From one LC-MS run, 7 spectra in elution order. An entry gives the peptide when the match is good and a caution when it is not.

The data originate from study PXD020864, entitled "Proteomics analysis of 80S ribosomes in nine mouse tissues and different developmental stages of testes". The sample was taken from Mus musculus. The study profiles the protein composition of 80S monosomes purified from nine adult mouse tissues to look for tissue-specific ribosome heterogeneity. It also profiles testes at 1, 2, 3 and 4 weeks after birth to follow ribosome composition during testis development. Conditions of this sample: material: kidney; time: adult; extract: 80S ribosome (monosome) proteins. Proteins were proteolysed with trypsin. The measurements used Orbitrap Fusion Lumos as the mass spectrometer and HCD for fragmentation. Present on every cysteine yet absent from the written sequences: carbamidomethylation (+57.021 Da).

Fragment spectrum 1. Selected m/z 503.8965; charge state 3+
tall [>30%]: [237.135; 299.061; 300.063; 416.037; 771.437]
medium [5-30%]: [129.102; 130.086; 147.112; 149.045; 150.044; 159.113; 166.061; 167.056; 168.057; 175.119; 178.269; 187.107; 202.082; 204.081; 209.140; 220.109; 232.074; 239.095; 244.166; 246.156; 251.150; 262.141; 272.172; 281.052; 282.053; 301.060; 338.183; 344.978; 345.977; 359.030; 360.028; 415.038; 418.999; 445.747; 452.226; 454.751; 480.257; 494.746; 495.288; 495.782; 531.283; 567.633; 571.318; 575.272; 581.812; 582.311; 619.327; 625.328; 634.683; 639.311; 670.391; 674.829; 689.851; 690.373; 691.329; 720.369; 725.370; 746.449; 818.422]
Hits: none found

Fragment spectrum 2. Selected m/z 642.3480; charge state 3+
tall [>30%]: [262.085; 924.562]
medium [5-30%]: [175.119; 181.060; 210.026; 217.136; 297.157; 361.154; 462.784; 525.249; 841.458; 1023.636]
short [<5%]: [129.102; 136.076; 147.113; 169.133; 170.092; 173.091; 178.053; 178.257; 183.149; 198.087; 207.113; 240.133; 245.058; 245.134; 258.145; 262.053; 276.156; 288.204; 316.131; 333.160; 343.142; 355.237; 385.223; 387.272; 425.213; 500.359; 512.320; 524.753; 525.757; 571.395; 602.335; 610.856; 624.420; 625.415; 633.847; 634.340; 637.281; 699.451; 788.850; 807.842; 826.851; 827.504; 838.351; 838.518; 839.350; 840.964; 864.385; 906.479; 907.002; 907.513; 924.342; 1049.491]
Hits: not identified
Some peaks fit a peptide that may have been co-isolated: NM(ox)VPQQALVIR/2 at m/z 642.86, with 175.119 -> y1, 262.085 -> b2, 288.204 -> y2, 361.154 -> b3, 387.272 -> y3, 500.359 -> y4, 571.395 -> y5, 699.451 -> y6, 924.562 -> y8, 1023.636 -> y9

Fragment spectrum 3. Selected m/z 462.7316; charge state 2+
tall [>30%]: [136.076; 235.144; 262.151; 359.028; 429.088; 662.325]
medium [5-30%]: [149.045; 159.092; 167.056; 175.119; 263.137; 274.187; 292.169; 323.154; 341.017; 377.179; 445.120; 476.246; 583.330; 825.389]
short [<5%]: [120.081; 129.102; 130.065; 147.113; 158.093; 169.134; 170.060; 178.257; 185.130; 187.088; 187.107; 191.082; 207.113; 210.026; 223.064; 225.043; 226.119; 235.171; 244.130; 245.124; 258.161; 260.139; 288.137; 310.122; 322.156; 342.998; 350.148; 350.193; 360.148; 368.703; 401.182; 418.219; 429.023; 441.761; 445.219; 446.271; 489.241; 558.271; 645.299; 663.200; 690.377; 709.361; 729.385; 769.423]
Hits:
  VYWVDSR (confidence 95%)
Identified fragments: 175.119 -> y1, 262.151 -> y2, 377.179 -> y3, 476.246 -> y4, 662.325 -> y5, 825.389 -> y6, 263.137 -> b2, 158.093 -> y1-NH3, 360.148 -> y3-NH3, 323.154 -> y5-NH3 2+, 645.299 -> b5-H2O, 235.144 -> a2, 322.156 -> internal YW-CO, 350.148 -> internal YW, 401.182 -> internal WVD, 136.076 -> imm Y, 159.092 -> imm W

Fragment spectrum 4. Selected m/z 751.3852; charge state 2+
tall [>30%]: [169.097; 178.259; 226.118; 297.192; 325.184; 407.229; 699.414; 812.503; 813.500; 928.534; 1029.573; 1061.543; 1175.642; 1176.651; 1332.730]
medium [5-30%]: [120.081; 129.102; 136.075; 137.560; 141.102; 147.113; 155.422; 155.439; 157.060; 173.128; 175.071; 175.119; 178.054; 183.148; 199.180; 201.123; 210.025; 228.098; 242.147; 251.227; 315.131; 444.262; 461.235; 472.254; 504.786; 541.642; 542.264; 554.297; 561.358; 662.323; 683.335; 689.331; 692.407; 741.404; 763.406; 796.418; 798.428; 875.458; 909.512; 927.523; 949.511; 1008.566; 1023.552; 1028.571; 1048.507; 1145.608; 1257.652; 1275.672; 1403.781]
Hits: unknown

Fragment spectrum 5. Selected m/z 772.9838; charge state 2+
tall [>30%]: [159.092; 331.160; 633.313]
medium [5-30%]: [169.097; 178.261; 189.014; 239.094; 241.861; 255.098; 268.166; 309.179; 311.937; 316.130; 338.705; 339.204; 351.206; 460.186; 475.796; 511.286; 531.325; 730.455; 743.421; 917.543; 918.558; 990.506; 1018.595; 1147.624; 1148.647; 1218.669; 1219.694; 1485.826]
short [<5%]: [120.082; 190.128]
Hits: no peptide assigned

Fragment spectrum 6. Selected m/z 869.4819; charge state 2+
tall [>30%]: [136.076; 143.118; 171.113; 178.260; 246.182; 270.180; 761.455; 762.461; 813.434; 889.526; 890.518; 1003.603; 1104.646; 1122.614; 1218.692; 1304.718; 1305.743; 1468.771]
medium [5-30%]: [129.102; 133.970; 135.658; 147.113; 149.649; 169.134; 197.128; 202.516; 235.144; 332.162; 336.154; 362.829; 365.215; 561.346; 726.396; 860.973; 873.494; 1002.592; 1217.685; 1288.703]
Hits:
  AVVYSNTIQSIMAIVK isolated at M+1 (confidence 90%)
Identified fragments: 147.113 -> y1, 246.182 -> y2, 561.346 -> y5, 761.455 -> y7, 889.526 -> y8, 1002.592 -> y9, 1217.685 -> y11, 1304.718 -> y12, 171.113 -> b2, 270.180 -> b3, 129.102 -> y1-H2O, 143.118 -> a2, 332.162 -> internal SIM, 136.076 -> imm Y, 762.461 -> y7 isotope, 1003.603 -> y9 isotope, 1218.692 -> y11 isotope

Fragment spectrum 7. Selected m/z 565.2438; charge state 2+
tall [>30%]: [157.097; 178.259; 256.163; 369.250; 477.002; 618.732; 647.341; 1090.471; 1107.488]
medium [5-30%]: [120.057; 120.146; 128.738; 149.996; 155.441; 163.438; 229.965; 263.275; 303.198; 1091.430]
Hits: no peptide assigned